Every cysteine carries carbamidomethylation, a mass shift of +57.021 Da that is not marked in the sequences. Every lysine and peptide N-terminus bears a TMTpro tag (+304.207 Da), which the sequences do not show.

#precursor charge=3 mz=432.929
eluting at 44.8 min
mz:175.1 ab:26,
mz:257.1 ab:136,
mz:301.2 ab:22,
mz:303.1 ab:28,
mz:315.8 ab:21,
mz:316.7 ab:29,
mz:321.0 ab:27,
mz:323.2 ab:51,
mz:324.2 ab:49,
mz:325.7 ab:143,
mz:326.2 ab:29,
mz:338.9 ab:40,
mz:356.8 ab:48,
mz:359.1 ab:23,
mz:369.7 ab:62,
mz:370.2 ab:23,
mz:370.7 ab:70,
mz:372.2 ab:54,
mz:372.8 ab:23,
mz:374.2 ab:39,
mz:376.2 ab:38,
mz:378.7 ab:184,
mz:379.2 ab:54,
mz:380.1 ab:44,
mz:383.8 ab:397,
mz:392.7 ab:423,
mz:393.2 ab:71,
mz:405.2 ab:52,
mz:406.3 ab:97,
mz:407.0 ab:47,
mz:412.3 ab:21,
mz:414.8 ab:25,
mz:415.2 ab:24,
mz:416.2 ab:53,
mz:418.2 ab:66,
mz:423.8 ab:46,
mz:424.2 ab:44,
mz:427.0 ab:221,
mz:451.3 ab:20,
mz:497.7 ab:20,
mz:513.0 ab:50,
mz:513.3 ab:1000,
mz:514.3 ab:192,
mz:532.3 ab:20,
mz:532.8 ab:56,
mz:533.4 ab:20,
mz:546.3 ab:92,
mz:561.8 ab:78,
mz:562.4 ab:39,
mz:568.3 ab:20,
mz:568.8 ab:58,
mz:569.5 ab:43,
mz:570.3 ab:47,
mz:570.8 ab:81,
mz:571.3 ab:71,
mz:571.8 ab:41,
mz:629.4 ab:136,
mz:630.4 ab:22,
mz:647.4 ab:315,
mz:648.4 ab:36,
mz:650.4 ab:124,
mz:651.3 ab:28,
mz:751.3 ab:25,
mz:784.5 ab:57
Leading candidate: QLTHPLQR 99%
Monoisotopic mass: 1295.7635 Da
Bonds covered: 6 of 7
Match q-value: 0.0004
Source protein: Desferrioxamine E transporter (KY5_2920, A0A291Q8Q3)
Location: 177-184
Protein's organism: Streptomyces formicae
Residues the ladder does not order: Q1-L2
Fragment annotation:
175.1	y1
257.1	y4++
303.1	y2
325.7	y5++
376.2	y6++
383.8	b4-H2O++
392.7	b4++
416.2	y3
427.0	p-H2O+++
513.3	y4
514.3	y4 isotope
546.3	b2
561.8	b7++
629.4	b3-H2O
647.4	b3
648.4	b3 isotope
650.4	y5
651.3	y5 isotope
751.3	y6
784.5	b4

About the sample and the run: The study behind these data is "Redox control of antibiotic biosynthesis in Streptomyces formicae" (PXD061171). The sample derives from Streptomyces formicae. Recorded for this sample: material: whole-cell biomass; medium: SFM agar; time: 5 days growth. The peptides come from proteins digested with trypsin. Which instrument and fragmentation? Orbitrap Eclipse and CID. Expect fragment mass errors of up to 0.5 m/z.